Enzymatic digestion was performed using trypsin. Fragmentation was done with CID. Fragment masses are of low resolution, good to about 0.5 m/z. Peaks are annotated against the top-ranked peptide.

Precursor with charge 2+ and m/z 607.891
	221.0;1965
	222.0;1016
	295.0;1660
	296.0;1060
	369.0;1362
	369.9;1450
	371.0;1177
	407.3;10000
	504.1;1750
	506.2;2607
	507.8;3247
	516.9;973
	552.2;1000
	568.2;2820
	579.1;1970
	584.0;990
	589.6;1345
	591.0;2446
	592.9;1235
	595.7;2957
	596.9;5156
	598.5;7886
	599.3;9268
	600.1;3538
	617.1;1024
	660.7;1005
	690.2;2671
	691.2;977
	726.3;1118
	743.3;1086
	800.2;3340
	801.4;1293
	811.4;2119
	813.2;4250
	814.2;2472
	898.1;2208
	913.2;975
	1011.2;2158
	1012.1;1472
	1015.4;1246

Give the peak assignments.
599.3 precursor-H2O^2, 800.2 y7, 507.8 y9^2, 801.4 y7+i, 726.3 b7-NH3, 743.3 b7

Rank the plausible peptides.
SLTISLQVILK
Match confidence: 99%